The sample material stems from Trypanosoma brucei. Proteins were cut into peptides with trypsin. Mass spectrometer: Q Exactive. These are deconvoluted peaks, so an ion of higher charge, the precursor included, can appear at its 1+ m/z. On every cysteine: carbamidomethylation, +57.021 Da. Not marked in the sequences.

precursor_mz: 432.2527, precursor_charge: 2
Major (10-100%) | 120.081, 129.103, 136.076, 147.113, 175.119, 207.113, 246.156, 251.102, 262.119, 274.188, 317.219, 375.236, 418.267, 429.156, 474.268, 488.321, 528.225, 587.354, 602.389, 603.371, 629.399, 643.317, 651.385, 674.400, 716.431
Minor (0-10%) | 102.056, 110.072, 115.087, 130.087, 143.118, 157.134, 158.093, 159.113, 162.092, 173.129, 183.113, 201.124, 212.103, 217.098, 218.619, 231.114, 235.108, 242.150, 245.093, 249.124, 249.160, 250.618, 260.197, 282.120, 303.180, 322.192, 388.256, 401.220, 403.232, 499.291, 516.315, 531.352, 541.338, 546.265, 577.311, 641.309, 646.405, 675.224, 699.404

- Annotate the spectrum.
  y1 147.113
y2 260.197
y3 317.219
y4 418.267
y5 531.352
y6 602.389
y7 716.431
b2 262.119
y1-H2O 129.103
y1-NH3 130.087
y4-NH3++ 201.124
y7-NH3 699.404
b2-NH3 245.093
Imm-F 120.081

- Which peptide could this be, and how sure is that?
  FNAITGLK (confident, 99%)

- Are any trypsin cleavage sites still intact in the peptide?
  Missed sites: 0.

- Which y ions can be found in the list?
  y1, y2, y3, y4, y5, y6 and y7.

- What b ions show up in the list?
  b2.